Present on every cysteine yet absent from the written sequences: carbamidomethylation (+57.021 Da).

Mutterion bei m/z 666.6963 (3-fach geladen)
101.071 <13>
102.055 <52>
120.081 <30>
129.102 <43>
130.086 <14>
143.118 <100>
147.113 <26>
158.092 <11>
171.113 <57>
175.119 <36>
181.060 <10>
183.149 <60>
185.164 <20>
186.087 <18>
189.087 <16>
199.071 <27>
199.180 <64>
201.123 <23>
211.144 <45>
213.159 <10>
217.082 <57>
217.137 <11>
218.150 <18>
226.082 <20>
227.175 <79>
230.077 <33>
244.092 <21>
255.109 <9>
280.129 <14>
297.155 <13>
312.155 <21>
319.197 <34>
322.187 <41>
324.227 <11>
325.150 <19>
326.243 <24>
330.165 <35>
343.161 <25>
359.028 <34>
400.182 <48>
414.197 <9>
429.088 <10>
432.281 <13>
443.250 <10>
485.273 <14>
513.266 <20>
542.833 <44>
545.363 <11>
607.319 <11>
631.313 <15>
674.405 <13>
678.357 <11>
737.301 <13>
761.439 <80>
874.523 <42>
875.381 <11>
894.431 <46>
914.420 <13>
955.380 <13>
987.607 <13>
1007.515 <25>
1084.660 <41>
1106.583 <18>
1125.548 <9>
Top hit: AVNDIGQSEPLISEIITAK (confidence 0.99)
Modifications: none | Formula: C87H148N22O31 | Error: -0.5 ppm | Protein's organism: Brugia malayi | Neutral mass: 1997.067 Da
Identified fragments: 147.11 y1+; 218.15 y2+; 319.20 y3+; 432.28 y4+; 545.36 y5+; 674.41 y6+; 761.44 y7+; 874.52 y8+; 987.61 y9+; 1084.66 y10+; 542.83 y10++; 171.11 b2+; 400.18 b4+; 513.27 b5+; 914.42 b9+; 129.10 y1-H2O+; 130.09 y1-NH3+; 201.12 y2-NH3+; 143.12 a2+; 485.27 a5+; 312.16 int. ISE-H2O; 324.23 int. PLI; 330.17 int. ISE; 343.16 int. NDI; 414.20 int. DIGQ; 443.25 int. LISE; 101.07 imm. Q; 102.06 imm. E
Another precursor seems to contribute: LLVISEAGLDFR (2+), giving 175.12 y1+; 227.18 b2+; 322.19 y2+; 326.24 b3+; 607.32 y5+; 678.36 y6+; 894.43 y8+; 1007.52 y9+; 1106.58 y10+

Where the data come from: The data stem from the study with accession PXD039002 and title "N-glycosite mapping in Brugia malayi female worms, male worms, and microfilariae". Organism(s): Brugia malayi. Conditions of this sample: material: whole worms; time: adult male; treatment: PNGase F deglycosylation in 18O water; extract: total tryptic peptides (no enrichment). Cleaved with trypsin. The mass spectrometer was Q Exactive.